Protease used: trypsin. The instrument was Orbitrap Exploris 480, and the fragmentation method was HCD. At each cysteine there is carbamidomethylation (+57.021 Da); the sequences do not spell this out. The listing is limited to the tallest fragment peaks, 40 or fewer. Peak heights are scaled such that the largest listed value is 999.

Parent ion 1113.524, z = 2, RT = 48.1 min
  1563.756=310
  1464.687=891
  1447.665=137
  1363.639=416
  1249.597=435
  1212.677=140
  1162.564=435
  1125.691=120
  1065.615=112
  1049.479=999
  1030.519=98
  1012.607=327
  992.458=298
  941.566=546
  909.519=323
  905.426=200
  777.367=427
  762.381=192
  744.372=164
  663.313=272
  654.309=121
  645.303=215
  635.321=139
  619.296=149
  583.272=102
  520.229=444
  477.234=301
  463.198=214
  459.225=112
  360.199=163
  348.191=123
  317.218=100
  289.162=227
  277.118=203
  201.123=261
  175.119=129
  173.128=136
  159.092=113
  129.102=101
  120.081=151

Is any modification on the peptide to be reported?
No, none to report.

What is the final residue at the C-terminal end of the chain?
Arginine [R].

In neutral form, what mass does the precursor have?
Evaluating 2 × (m/z − 1.00728) gives 2225.033 Da.

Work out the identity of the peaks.
120.08: immonium F
159.09: immonium W
173.13: a(2)
175.12: y(1)
201.12: b(2)
277.12: internal-FE
289.16: y(3)
348.19: b(3)
360.20: y(4)
459.23: b(4)-H2O
463.20: internal-FEW
477.23: b(4)
520.23: y(5)
619.30: y(6)
635.32: a(5)
645.30: b(5)-H2O
663.31: b(5)
744.37: b(6)-H2O
762.38: b(6)
777.37: y(8)
905.43: y(9)
992.46: y(10)
1049.48: y(11)
1162.56: y(12)
1249.60: y(13)
1363.64: y(14)
1447.67: y(15)-NH3
1464.69: y(15)
1563.76: y(16)

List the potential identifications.
1. TVFEWVTNSLGSQGTVCAGGR: 0.90

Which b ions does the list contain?
b2, b3, b4, b5 and b6.

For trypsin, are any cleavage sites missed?
No site was missed.